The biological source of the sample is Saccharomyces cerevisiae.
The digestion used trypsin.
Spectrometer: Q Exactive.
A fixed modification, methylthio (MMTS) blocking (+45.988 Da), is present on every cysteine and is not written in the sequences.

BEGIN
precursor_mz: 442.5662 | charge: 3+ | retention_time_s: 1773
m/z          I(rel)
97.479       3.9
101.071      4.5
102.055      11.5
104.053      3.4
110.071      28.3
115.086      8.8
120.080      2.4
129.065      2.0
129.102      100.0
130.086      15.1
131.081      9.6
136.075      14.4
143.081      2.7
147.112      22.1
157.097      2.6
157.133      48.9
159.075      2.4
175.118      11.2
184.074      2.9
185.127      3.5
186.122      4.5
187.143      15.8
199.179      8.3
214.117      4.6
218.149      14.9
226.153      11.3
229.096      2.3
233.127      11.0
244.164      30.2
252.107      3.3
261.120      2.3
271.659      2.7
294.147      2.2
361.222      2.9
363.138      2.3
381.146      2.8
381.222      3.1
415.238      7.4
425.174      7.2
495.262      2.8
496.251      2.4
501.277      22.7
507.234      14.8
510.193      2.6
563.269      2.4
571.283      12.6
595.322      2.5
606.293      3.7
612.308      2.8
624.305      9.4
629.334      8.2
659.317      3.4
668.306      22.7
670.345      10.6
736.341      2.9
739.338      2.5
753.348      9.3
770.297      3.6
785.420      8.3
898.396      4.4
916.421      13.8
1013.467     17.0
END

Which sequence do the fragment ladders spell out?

Precursor (3+) at m/z 442.5662: neutral mass 1324.677 Da.

y ions: C-terminus first, starting mass water plus a proton (19.018):
y1 147.112: +128.094 = K
y2 244.164: +97.052 = P
y3 381.222: +137.058 = H
y4 495.262: +114.040 = N
y5 624.305: +129.043 = E
y6 753.348: +129.043 = E
y7 916.421: +163.073 = Y
y8 1013.467: +97.046 = P
Remainder from the last y ion to MH+: 312.22 = a gap consistent with R + R

Partial sequence: <312.22>PYEENHPK.

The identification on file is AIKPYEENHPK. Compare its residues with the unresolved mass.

Gap 312.22 -> AIK (312.216)
Calculated mass 1324.678 Da; observed 1324.677 Da.

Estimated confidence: confident, 99%
Peaks accounted for:
102.055: imm E
110.071: imm H
129.102: y1-H2O
130.086: y1-NH3
136.075: imm Y
147.112: y1
157.133: a2
185.127: b2
226.153: y2-H2O
233.127: internal PY-CO
244.164: y2
252.107: internal NH
261.120: internal PY
381.222: y3
495.262: y4
507.234: y8^2
510.193: internal EENH
571.283: y9^2
606.293: y5-H2O
624.305: y5
753.348: y6
898.396: y7-H2O
916.421: y7
1013.467: y8